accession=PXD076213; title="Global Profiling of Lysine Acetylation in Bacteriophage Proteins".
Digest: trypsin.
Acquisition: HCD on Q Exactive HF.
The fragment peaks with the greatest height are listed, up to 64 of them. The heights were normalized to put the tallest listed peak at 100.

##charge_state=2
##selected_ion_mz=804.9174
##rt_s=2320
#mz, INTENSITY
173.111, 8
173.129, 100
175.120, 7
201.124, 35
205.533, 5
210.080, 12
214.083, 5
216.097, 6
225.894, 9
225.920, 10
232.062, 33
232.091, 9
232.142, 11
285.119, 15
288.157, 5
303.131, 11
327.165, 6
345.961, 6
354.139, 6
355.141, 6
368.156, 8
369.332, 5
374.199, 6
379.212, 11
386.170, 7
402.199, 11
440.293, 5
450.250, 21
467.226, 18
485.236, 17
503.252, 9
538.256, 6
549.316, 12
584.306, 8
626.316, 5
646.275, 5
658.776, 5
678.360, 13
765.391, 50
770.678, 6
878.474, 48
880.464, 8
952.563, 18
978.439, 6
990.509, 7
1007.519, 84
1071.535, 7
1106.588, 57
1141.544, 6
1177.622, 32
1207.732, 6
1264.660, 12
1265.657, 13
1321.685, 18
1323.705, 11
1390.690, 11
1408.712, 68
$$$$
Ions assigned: {"a2": 173.129, "y1": 175.120, "b2": 201.124, "internal GSA": 216.097, "y2": 232.142, "b3": 288.157, "internal SGSA": 303.131, "b4-H2O": 327.165, "y3": 379.212, "y4": 450.250, "b6-H2O": 485.236, "b6": 503.252, "y5": 549.316, "b7-H2O": 584.306, "y6": 678.360, "y7": 765.391, "y8": 878.474, "y9": 1007.519, "y10": 1106.588, "y11": 1177.622, "y12": 1264.660, "y12 iso1": 1265.657, "y13": 1321.685, "y14-H2O": 1390.690, "y14": 1408.712}
Leading candidate: TVSGSAVELSEVAFGR
Confidence in the match: high
Formula: C69H113N19O25
Cleavages seen: 14 of 15